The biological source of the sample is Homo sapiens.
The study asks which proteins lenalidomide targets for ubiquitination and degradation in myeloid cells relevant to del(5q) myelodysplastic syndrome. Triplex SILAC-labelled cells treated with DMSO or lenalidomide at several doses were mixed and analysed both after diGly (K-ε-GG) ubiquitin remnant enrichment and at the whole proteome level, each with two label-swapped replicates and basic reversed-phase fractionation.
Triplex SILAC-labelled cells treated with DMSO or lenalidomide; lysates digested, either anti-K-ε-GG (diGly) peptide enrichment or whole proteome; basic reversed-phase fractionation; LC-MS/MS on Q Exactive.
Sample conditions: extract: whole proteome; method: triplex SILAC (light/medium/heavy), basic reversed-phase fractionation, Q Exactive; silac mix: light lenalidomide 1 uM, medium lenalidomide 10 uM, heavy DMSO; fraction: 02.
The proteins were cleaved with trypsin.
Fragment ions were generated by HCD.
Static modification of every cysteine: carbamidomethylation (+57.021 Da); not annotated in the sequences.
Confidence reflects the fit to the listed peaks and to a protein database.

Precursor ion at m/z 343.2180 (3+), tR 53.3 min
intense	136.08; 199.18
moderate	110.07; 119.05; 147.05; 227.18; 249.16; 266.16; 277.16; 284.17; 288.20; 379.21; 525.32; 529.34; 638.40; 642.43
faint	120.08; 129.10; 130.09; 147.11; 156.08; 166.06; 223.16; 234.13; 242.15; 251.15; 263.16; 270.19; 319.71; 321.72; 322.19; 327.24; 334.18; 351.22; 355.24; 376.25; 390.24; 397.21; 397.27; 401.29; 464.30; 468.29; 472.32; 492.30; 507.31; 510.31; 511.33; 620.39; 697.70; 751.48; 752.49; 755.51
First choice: YLLLGAIHK (firm, 99%)
PTMs: none
Formula: C50H82N12O11
Precursor mass error: +9.3 ppm
Share of listed intensity explained: 76%
Peak assignments: 136.08 [imm(Y)], 199.18 [int. LL-CO], 249.16 [a2], 525.32 [y5], 638.40 [y6], 110.07 [imm(H)], 284.17 [y2], 227.18 [int. LL], 277.16 [b2], 379.21 [int. GAIH], 266.16 [y2-H2O], 251.15 [int. IH], 242.15 [int. LGA], 147.11 [y1], 129.10 [y1-H2O], 390.24 [b3], 468.29 [y4], 319.71 [y6++], 376.25 [y7++], 223.16 [int. IH-CO], 130.09 [y1-NH3], 355.24 [int. LLGA], 263.16 [y5++], 322.19 [int. AIH]